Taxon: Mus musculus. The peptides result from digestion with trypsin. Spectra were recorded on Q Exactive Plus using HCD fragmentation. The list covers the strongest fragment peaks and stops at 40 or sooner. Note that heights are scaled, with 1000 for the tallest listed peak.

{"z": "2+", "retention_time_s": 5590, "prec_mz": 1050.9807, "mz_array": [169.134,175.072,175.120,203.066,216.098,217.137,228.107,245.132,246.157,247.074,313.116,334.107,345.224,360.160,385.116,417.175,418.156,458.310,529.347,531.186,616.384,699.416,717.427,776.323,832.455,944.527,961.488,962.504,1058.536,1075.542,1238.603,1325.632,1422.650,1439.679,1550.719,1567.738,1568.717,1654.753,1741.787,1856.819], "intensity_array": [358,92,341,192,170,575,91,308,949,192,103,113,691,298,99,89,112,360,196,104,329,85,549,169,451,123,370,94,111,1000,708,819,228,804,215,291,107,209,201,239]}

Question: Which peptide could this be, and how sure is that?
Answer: IMDSSQNSYNEDTSALVAR
Reliability: secure

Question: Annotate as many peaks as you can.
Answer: 175.072 -> internal SS; 175.120 -> y1; 203.066 -> internal DS; 216.098 -> internal SQ; 217.137 -> a2; 245.132 -> b2; 246.157 -> y2; 247.074 -> internal MD; 334.107 -> internal MDS; 345.224 -> y3; 360.160 -> b3; 417.175 -> internal SSQN; 418.156 -> internal DSSQ; 458.310 -> y4; 529.347 -> y5; 616.384 -> y6; 699.416 -> y7-H2O; 717.427 -> y7; 776.323 -> b7; 832.455 -> y8; 961.488 -> y9; 1075.542 -> y10; 1238.603 -> y11; 1325.632 -> y12; 1422.650 -> y13-NH3; 1439.679 -> y13; 1550.719 -> y14-NH3; 1567.738 -> y14; 1654.753 -> y15; 1741.787 -> y16; 1856.819 -> y17